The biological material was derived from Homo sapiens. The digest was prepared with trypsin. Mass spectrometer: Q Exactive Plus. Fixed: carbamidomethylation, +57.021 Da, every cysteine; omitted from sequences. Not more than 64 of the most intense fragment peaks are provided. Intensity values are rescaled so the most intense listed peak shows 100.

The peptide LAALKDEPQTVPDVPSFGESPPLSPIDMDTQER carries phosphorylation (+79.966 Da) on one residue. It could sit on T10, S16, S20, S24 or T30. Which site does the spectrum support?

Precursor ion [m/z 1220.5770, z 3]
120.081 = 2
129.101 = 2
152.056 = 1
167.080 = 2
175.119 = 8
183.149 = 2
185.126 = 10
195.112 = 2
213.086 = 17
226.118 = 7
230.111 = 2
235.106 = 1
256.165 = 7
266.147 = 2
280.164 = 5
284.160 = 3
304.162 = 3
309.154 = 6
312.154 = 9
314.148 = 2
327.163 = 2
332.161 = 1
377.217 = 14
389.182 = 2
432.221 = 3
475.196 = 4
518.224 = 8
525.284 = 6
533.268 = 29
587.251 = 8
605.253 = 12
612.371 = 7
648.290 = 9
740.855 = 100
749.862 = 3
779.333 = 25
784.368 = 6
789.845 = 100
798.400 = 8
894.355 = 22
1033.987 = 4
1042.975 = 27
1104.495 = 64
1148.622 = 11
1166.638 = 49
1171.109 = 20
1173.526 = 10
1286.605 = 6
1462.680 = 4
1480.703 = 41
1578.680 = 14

Assigned site S24: LAALKDEPQTVPDVPSFGESPPLS(ph)PIDMDTQER. Evidence: y13(2+) at 789.845 and y13 at 1578.680. Fits S24. Does not fit S20. y4 at 533.268, y6 at 779.333 and y9 at 1104.495 can be matched with the modification on S24, but not with it on T30. The ions y13(2+) at 789.845 and y13 at 1578.680 fit S24 and not S16.

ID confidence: confident
Marked peaks: {"120.081": "immonium F", "175.119": "y1", "185.126": "b2", "195.112": "int(PP)", "213.086": "int(PD)", "226.118": "int(PQ)", "230.111": "int(QT)", "235.106": "int(SF)", "256.165": "b3", "266.147": "int(VPS-H2O)", "284.160": "int(VPS)", "304.162": "y2", "309.154": "int(PQT-H2O)", "312.154": "int(VPD)", "314.148": "int(PSF-H2O)", "327.163": "int(PQT)", "332.161": "int(PSF)", "389.182": "int(PSFG)", "432.221": "y3", "475.196": "int(PPLS(ph))", "518.224": "int(PSFGE)", "525.284": "b10-H2O(2+)", "533.268": "y4", "605.253": "int(PSFGES)", "612.371": "b6", "648.290": "y5", "740.855": "y13-H3PO4(2+)", "779.333": "y6", "784.368": "y14-H3PO4(2+)", "789.845": "y13(2+)", "894.355": "y7", "1042.975": "y19-H3PO4(2+)", "1104.495": "y9", "1148.622": "b11-H2O", "1166.638": "b11", "1173.526": "y10-H3PO4", "1286.605": "y11-H3PO4", "1480.703": "y13-H3PO4", "1578.680": "y13"}